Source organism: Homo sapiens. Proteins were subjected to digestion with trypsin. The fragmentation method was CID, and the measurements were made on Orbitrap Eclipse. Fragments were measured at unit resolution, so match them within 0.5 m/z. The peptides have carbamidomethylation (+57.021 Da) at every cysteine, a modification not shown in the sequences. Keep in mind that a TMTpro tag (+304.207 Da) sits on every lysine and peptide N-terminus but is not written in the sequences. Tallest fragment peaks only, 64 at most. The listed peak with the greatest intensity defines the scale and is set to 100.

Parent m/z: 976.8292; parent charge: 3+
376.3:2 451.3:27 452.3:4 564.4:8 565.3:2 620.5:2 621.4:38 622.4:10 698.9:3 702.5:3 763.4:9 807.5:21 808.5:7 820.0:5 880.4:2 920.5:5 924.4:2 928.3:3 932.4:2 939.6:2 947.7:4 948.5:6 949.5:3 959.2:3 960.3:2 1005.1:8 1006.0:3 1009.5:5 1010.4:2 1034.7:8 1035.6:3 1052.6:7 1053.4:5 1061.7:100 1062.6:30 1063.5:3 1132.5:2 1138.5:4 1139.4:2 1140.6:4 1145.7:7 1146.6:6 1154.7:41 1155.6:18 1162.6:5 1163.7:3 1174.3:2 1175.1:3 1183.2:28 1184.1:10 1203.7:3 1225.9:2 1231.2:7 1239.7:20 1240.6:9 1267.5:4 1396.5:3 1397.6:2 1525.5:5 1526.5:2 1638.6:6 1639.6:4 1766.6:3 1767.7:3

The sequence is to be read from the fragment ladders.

With a charge of 3+, the precursor at m/z 976.8292 amounts to 2927.466 Da as a neutral molecule.

y fragments, read from the C-terminus, starting with one water and one proton (19.018):
y1 451.3: +432.3 = K(+304.21)
y2 564.4: +113.1 = L/I
y3 621.4: +57.0 = G
y4 807.5: +186.1 = W
y5 920.5: +113.0 = L/I
y6 1034.7: +114.2 = N
y7 1162.6: +127.9 = Q
Going from the last y ion to the whole peptide (MH+): 1765.9 = residues not identified by this step

b series, N-terminal end first, starting from the mass of a proton (1.007):
b1 376.3: +375.3 = A with the terminal +304.21
b 880.4: +504.1 = residues not identified by this step
b 1009.5: +129.1 = E
b 1138.5: +129.0 = E
b 1267.5: +129.0 = E
b 1396.5: +129.0 = E
b 1525.5: +129.0 = E
b 1638.6: +113.1 = L/I

Joining the ladders at b 1638.6 and y 1162.6: 128.3 = Q

Partial sequence: A<gap 504.1>EEEEELQQNLWGLK. Each L may be isoleucine.

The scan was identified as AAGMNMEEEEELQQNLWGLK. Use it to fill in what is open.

- AGMNM: calculated 504.182, observed 504.1
Whole peptide: calculated 2927.465 Da, measured 2927.466.

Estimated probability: 99%
Ions assigned: b1 = 376.3, y1 = 451.3, y1 M+1 = 452.3, y2 = 564.4, y2 M+1 = 565.3, y3 = 621.4, y3 M+1 = 622.4, b10(2+) = 698.9, y9(2+) = 702.5, b11(2+) = 763.4, y4 = 807.5, y4 M+1 = 808.5, b12(2+) = 820.0, b6 = 880.4, y5 = 920.5, b15(2+) = 1005.1, b7 = 1009.5, b7 M+1 = 1010.4, y6 = 1034.7, y6 M+1 = 1035.6, b16-H2O(2+) = 1052.6, b16(2+) = 1061.7, b8 = 1138.5, b8 M+1 = 1139.4, b17(2+) = 1154.7, y7 = 1162.6, y7 M+1 = 1163.7, b18(2+) = 1183.2, b19(2+) = 1239.7, b9 = 1267.5, b10 = 1396.5, b10 M+1 = 1397.6, b11 = 1525.5, b11 M+1 = 1526.5, b12 = 1638.6, b12 M+1 = 1639.6